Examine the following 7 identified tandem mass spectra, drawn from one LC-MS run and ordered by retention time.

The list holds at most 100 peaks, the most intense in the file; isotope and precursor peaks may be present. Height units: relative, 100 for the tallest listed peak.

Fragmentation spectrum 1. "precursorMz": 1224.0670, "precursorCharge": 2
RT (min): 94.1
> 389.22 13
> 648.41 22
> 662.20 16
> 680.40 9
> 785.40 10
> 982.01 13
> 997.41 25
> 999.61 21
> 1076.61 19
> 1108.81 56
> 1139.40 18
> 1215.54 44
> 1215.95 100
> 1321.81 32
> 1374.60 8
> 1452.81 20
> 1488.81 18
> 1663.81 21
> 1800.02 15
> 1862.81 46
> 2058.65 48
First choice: VAEGEVLSC(cam)GAFTEPDHGSDITR, probability 90%
PTMs: carbamidomethylation on C9
Precursor mass error: +5.1 ppm
Protein's organism: Desulfococcus multivorans
Order not fixed by the main ion series: V1-A2, E3-V6, L7-A11, F12-E14, P15-H17, G18-D20, I21-R23
Labelled peaks: {"1215.95": "precursor-NH3(2+)", "1862.81": "y17", "1215.54": "precursor-H2O(2+)", "997.41": "y9", "648.41": "y6", "1139.40": "y21(2+)", "389.22": "y3", "785.40": "y7 or b8", "680.40": "b7-H2O", "1374.60": "y12"}

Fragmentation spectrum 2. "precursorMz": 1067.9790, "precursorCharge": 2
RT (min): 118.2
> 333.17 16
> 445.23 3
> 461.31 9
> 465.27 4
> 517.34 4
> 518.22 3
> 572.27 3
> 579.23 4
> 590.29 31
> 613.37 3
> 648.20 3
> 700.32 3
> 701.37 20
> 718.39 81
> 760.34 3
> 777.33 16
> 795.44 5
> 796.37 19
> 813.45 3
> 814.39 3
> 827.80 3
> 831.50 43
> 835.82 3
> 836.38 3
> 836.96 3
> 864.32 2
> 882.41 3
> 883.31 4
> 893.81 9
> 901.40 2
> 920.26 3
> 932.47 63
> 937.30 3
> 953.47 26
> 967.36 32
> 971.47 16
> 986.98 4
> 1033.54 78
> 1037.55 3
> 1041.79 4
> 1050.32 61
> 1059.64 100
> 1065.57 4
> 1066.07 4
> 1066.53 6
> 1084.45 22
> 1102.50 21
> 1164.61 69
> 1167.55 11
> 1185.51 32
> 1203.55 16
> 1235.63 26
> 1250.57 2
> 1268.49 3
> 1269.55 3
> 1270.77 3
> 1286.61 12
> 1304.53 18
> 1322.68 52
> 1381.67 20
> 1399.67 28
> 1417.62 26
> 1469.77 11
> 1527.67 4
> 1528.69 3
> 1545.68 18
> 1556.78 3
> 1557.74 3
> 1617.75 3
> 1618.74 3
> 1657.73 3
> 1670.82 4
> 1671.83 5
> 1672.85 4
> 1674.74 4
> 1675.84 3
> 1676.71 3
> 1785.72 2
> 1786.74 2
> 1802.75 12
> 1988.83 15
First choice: TTFDNSFSAMTTLQEQGEK, probability 99%
PTMs: none
Precursor mass error: -4.2 ppm
Protein's organism: Desulfococcus multivorans
Order not fixed by the main ion series: G17-E18
Labelled peaks: {"718.39": "y6", "1033.54": "y9", "1164.61": "y10", "932.47": "y8", "1322.68": "y12", "831.50": "y7", "967.36": "y17(2+)", "1185.51": "b11-H2O", "590.29": "y5", "1399.67": "b13-H2O", "1235.63": "y11", "1417.62": "b13", "953.47": "b9-H2O", "1084.45": "b10-H2O", "1102.50": "b10", "701.37": "y6-NH3", "796.37": "b7-NH3", "1304.53": "b12", "1545.68": "b14", "971.47": "b9", "1203.55": "b11", "333.17": "y3", "1988.83": "b18", "1802.75": "b16", "1286.61": "b12-H2O", "1469.77": "y13", "893.81": "y16(2+)", "461.31": "y4", "795.44": "b7-H2O", "1671.83": "y15+i", "1527.67": "b14-H2O", "1670.82": "y15", "517.34": "y9(2+)", "1674.74": "b15", "883.31": "b8-NH3", "579.23": "b5", "465.27": "b4", "882.41": "b8-H2O", "1556.78": "y14", "700.32": "y6-H2O", "648.20": "b6-H2O", "835.82": "y15(2+)", "572.27": "y5-H2O", "1675.84": "b15+i", "1557.74": "y14+i", "1657.73": "b15-NH3"}

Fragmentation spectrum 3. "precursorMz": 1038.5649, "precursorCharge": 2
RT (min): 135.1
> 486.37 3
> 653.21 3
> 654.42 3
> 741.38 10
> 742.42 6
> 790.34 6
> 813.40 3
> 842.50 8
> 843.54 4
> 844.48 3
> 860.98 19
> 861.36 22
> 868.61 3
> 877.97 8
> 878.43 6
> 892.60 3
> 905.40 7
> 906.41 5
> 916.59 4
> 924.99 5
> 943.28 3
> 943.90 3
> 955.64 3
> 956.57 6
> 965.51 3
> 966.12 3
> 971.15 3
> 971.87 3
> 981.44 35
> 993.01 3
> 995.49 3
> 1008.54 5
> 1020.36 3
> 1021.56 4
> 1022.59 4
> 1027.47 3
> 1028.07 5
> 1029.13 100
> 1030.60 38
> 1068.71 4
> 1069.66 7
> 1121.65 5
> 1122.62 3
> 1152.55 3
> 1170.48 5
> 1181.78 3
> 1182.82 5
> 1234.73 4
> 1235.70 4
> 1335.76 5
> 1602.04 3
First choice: DIQPEAQIILLTGHATVEK, probability 99%
PTMs: none
Precursor mass error: -5.3 ppm
Protein's organism: Desulfococcus multivorans
Order not fixed by the main ion series: I2-Q3, P4-I8, G13-K19
Labelled peaks: {"1029.13": "precursor-H2O(2+)", "981.44": "y18(2+)", "860.98": "y16(2+)", "741.38": "y7", "842.50": "y8", "878.43": "b8-NH3", "742.42": "y7+i", "1335.76": "b12", "1008.54": "b9", "1121.65": "b10", "1068.71": "y10", "1234.73": "b11", "843.54": "y8+i", "1122.62": "b10+i", "955.64": "y9", "1181.78": "y11"}

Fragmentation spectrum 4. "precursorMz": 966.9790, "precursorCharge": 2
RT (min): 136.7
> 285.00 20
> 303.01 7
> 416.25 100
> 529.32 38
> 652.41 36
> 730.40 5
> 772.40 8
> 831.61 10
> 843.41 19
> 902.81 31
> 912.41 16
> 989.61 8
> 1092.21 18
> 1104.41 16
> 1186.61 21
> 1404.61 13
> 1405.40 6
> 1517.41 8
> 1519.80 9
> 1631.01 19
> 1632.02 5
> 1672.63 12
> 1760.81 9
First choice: GIQLSGIC(cam)C(cam)TANEILQR, probability 90%
PTMs: carbamidomethylation on C8 and carbamidomethylation on C9
Precursor mass error: -6.3 ppm
Protein's organism: Desulfococcus multivorans
Order not fixed by the main ion series: G1-C8, N12-E13, Q16-R17
Labelled peaks: {"416.25": "y3", "529.32": "y4", "652.41": "b7-NH3", "285.00": "y2-H2O", "1631.01": "b15", "843.41": "y7", "1104.41": "y9", "1404.61": "b13", "1517.41": "b14", "989.61": "b9", "772.40": "y6", "303.01": "y2", "1632.02": "b15+i"}

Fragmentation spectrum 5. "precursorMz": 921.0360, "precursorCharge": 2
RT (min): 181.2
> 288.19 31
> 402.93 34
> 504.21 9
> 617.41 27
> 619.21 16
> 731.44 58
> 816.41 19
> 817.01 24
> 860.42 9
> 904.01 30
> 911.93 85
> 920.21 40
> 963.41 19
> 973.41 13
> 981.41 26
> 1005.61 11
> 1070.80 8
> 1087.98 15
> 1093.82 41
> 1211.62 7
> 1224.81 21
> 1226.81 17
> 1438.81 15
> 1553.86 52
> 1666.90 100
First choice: VLVINSELLENLTDIR, probability 99%
PTMs: none
Precursor mass error: +14.6 ppm
Protein's organism: Desulfococcus multivorans
Order not fixed by the main ion series: V1-L8
Labelled peaks: {"1666.90": "b15", "911.93": "precursor-H2O(2+)", "731.44": "y6", "1553.86": "b14", "288.19": "y2", "617.41": "y5", "981.41": "b9", "1224.81": "b11", "1438.81": "b13", "973.41": "y8", "860.42": "y7", "504.21": "y4"}

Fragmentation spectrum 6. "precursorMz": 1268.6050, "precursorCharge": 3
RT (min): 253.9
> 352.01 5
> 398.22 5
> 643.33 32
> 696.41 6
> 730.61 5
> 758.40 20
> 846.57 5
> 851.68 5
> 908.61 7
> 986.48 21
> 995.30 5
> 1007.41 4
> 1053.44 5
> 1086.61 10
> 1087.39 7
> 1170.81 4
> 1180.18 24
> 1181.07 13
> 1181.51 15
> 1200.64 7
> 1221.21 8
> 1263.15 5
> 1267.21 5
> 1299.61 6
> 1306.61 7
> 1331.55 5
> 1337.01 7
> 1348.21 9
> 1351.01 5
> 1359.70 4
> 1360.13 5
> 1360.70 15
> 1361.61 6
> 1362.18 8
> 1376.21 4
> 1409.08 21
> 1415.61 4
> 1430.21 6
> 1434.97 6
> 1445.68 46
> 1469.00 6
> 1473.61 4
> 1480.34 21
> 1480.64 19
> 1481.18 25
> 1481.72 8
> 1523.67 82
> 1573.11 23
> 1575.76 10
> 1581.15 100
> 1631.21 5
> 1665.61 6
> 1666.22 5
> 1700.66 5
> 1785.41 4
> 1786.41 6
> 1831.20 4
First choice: IAMEVWDMRPTDWAESALKPFEDVLDDPAAWAK, probability 90%
PTMs: none
Precursor mass error: -2.1 ppm
Protein's organism: Desulfococcus multivorans
Order not fixed by the main ion series: I1-D7, M8-D12, W13-E22, L25-D26, P28-K33
Labelled peaks: {"1581.15": "b27(2+)", "1523.67": "b26(2+)", "1445.68": "b12", "643.33": "y6", "1180.18": "y21(2+)", "1480.34": "y26(2+)", "986.48": "y9", "758.40": "y7", "1200.64": "y11", "1360.13": "b23(2+)"}

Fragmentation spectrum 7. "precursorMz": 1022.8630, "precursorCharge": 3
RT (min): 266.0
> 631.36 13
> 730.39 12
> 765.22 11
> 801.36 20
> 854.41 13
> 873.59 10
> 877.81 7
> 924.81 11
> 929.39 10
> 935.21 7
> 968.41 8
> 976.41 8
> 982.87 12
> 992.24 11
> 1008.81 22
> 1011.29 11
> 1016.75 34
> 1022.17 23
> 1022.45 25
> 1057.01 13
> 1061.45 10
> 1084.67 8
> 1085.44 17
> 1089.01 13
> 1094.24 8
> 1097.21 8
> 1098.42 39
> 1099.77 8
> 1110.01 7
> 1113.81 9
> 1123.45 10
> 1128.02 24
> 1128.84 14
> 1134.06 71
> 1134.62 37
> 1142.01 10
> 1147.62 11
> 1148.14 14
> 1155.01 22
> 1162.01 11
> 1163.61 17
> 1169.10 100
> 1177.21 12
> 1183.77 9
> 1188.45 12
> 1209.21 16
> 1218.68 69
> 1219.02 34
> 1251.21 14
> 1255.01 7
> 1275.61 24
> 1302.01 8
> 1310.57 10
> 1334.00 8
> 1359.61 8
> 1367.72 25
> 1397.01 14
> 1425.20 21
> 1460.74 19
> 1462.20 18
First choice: IEKEVVDPEDVEMLQDLVLAAVNDALAK, probability 90%
PTMs: none
Precursor mass error: -5.6 ppm
Protein's organism: Desulfococcus multivorans
Order not fixed by the main ion series: I1-D7, P8-Q15, D16-L17, V18-L19, N23-L26
Labelled peaks: {"1169.10": "b21(2+)", "1134.06": "b20(2+)", "1218.68": "b22(2+)", "1098.42": "b19(2+)", "1016.75": "precursor-H2O(3+)", "1128.02": "y21(2+)", "1425.20": "b26(2+)", "801.36": "y8", "1460.74": "b27(2+)", "631.36": "y6", "854.41": "y9-H2O", "730.39": "y7", "992.24": "b17(2+)", "1084.67": "y11", "1359.61": "b25-H2O(2+)", "877.81": "b15(2+)"}

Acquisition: The sample comes from Desulfococcus multivorans DSM 2059. Proteogenomic study of how Desulfobacteraceae sulfate-reducing bacteria achieve nutritional versatility. Desulfococcus multivorans 1be1 was grown on many single substrates (17 conditions), and whole-cell soluble proteomes from three biological replicates per substrate were profiled by shotgun LC-MS/MS to find substrate-specific and constitutive proteins. Conditions of this sample: strain: 1be1 (DSM 2059); material: cells; extract: whole-cell lysate, tryptic digest (soluble proteins, shotgun). The peptides result from digestion with trypsin. The measurements were made on Bruker Daltonics amaZon series. Fragment masses are of low resolution, good to about 0.5 m/z.